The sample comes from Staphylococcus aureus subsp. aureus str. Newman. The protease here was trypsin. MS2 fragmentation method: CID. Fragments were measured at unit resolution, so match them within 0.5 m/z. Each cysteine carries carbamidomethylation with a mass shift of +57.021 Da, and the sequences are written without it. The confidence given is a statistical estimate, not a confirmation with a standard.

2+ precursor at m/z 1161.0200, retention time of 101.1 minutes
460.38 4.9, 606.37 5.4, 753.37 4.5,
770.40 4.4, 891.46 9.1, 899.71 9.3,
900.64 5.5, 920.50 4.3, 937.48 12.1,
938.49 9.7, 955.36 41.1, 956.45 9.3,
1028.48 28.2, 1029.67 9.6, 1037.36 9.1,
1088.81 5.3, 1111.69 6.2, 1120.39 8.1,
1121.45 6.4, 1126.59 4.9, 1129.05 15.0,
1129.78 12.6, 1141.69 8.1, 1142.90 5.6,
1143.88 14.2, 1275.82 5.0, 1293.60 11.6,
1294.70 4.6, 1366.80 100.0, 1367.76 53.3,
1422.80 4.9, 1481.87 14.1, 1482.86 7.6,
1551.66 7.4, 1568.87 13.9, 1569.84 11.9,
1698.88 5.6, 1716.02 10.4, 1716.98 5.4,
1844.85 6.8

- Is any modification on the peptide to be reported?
  Yes, it has oxidation on M2 and oxidation on M6.

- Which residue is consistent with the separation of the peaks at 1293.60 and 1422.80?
  Spacing 129.20 -> glutamate (E), residue mass 129.04.

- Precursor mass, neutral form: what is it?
  Take the m/z, subtract 1.00728, multiply what remains by 2, and you get 2320.025 Da.

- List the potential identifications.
  * TM[Oxidation]NNEM[Oxidation]SDPQIEEFYTIVK (prob. 0.99)

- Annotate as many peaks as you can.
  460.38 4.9 [y4], 606.37 5.4 [?], 753.37 4.5 [b6],
770.40 4.4 [y6], 891.46 9.1 [?], 899.71 9.3 [y7],
900.64 5.5 [y7 M+1], 920.50 4.3 [?], 937.48 12.1 [b8-H2O],
938.49 9.7 [?], 955.36 41.1 [b8], 956.45 9.3 [b8 M+1],
1028.48 28.2 [y8], 1029.67 9.6 [y8 M+1], 1037.36 9.1 [y17^2],
1088.81 5.3 [?], 1111.69 6.2 [?], 1120.39 8.1 [?],
1121.45 6.4 [?], 1126.59 4.9 [?], 1129.05 15.0 [?],
1129.78 12.6 [?], 1141.69 8.1 [y9], 1142.90 5.6 [?],
1143.88 14.2 [?], 1275.82 5.0 [?], 1293.60 11.6 [b11],
1294.70 4.6 [b11 M+1], 1366.80 100.0 [y11], 1367.76 53.3 [y11 M+1],
1422.80 4.9 [b12], 1481.87 14.1 [y12], 1482.86 7.6 [y12 M+1],
1551.66 7.4 [b13], 1568.87 13.9 [y13], 1569.84 11.9 [y13 M+1],
1698.88 5.6 [?], 1716.02 10.4 [y14], 1716.98 5.4 [y14 M+1],
1844.85 6.8 [?]

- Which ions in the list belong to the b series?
  b6, b8, b11, b12 and b13.

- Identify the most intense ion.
  m/z 1366.80 is assigned as y11, that is, the last 11 residues (PQIEEFYTIVK), charge 1+.

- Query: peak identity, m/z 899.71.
  The ion observed at m/z 899.71 is y7. It represents the last 7 residues (EFYTIVK), charge 1+.